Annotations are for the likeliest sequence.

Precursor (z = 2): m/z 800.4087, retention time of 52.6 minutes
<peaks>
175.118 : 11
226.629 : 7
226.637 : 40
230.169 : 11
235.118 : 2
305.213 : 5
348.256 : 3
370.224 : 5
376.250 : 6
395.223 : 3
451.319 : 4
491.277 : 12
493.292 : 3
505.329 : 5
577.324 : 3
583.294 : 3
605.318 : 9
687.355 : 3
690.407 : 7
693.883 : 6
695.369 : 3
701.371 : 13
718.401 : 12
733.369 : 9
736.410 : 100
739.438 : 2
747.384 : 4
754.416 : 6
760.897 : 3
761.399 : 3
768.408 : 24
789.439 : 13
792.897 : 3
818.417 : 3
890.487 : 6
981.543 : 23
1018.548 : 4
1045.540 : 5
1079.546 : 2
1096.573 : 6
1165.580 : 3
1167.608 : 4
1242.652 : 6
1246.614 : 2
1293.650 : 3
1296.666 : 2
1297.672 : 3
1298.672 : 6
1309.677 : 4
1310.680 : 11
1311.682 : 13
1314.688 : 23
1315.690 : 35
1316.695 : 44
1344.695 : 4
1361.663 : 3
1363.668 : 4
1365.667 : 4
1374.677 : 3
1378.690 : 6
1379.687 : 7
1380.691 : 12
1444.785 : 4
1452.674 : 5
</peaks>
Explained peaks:
- 175.12: y1 +R
- 376.25: b1 +[+304.2071]-A
- 491.28: b2 +D
- 605.32: b3 +N
- 718.40: b4 +L
- 789.44: b5 +A
- 890.49: b6 +T
- 1018.55: b7 +Q
- 1165.58: b8 +M[+15.9949]
- 818.42: y7-CH4SO
- 1045.54: y9-CH4SO
- 701.37: b4-NH3
- 348.26: a1
- 577.32: a3
- 690.41: a4
- 768.41: parent-CH4SO^2
- 305.21: tag ion
Sequence: [+304.2071]-ADNLATQM[+15.9949]LM[+15.9949]R
ID confidence: almost certain
Modifications: a TMTpro tag on the N-terminus, oxidation on M8 and oxidation on M10 | Theoretical neutral mass: 1598.8081 Da | Explained intensity: 23% | Cleavages seen: 9 of 10 | Taxon: Mus musculus | Observed mass: 1598.803 Da | Stretches of unproven order: L9-M10

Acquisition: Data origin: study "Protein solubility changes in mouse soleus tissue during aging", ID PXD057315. The biological material was derived from Mus musculus. The study examines how protein solubility changes in mouse soleus muscle during aging, profiling soluble and insoluble (insolubilome) protein fractions. Samples were multiplexed with 18-plex TMT, so each run holds a mix of conditions; the runs are basic pH reverse phase fractions of one TMT mix. Protease: trypsin. Tandem mass spectra were obtained on Orbitrap Exploris 480 by means of HCD fragmentation.